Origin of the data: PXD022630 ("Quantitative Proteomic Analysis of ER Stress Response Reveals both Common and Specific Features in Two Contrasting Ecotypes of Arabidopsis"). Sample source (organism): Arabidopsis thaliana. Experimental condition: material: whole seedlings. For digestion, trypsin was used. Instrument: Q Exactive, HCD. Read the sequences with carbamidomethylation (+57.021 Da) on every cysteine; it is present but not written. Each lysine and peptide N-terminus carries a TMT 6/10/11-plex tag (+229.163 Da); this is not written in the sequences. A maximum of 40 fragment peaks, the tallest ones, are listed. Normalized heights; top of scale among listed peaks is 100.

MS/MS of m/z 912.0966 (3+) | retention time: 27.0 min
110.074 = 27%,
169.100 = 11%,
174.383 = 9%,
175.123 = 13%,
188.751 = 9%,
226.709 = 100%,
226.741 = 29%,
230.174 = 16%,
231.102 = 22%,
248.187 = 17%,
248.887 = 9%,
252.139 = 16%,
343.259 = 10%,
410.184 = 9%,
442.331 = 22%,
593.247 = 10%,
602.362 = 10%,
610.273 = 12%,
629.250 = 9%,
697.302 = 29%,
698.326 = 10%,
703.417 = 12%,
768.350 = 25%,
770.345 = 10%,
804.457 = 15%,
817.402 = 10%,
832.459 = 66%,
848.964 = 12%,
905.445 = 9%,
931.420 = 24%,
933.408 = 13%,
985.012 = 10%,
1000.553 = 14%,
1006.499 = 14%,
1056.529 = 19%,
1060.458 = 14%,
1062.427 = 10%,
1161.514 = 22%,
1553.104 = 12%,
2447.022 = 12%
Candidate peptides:
#1 LVCTEPATEDDITEYASSCSTR [99%]
Chemical formula: C109[13C]4H181N28[15N]O45S2
Theoretical neutral mass: 2733.2312 Da
Intensity explained: 49%
Order not shown by the fragments: P6-A7, T8-I12, S18-T21
Annotation: 832.459 (b5) | 697.302 (y6) | 768.350 (y7) | 931.420 (y8) | 231.102 (int. TE) | 442.331 (b2) | 1161.514 (y10) | 230.174 (intact tag) | 804.457 (a5) | 1000.553 (b7) | 1060.458 (y9) | 175.123 (y1) | 703.417 (b4) | 610.273 (y5) | 169.100 (int. PA) | 593.247 (y5-NH3) | 602.362 (b3) | 343.259 (b1) | 629.250 (int. PATEDD)